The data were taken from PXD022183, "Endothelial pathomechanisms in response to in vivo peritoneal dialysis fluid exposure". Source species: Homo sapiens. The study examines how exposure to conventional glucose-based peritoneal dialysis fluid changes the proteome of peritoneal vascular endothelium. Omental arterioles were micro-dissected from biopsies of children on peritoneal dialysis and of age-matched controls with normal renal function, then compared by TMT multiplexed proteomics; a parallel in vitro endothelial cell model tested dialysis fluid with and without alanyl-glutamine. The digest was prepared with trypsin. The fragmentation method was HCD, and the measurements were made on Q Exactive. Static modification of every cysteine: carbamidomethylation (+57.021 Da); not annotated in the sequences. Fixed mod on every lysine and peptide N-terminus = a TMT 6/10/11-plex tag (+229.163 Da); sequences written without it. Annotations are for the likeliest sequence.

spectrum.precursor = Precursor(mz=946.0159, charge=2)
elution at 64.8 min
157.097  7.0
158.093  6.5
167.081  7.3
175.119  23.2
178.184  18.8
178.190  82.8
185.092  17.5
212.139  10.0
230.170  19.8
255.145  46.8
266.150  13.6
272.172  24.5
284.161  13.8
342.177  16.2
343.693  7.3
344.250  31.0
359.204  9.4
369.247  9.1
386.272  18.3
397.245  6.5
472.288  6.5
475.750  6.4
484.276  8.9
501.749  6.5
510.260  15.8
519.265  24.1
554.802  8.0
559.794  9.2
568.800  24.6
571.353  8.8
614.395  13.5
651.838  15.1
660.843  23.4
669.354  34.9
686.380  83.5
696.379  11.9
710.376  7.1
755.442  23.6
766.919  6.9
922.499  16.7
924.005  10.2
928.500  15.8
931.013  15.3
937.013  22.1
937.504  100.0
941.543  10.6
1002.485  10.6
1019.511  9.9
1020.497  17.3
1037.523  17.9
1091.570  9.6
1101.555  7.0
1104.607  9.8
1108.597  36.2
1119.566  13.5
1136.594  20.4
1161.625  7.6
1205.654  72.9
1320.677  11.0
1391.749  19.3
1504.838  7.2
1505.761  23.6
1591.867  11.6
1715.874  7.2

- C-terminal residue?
  Residue: arginine (R).

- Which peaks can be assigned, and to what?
  157.097 int PS-CO, 158.093 y1-NH3, 167.081 int PS-H2O, 175.119 y1, 185.092 int PS, 230.170 whole tag, 255.145 y2-NH3, 266.150 int SVP-H2O, 272.172 y2, 284.161 int SVP, 342.177 y3-NH3, 359.204 y3, 386.272 b1, 397.245 int PSVL, 472.288 y4, 484.276 int PSVLS, 510.260 b8-H2O²⁺, 519.265 b8²⁺, 559.794 b9-H2O²⁺, 568.800 b9²⁺, 571.353 b4, 651.838 b11-H2O²⁺, 660.843 b11²⁺, 669.354 b5-NH3, 686.380 b5, 710.376 b12²⁺, 755.442 y7, 766.919 b13²⁺, 937.013 precursor-H2O²⁺, 937.504 precursor-NH3²⁺, 941.543 y9, 1019.511 b8-H2O, 1020.497 b8-NH3, 1037.523 b8, 1104.607 y10, 1108.597 a9, 1119.566 b9-NH3, 1136.594 b9, 1205.654 y11, 1320.677 b11, 1505.761 y15

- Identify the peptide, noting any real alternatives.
  - RGGADTYSVPSVLSPR [99%]

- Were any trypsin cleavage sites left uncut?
  After R1; 1 in total.

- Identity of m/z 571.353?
  It is b4 at m/z 571.353: the first 4 residues (RGGA), charge 1+.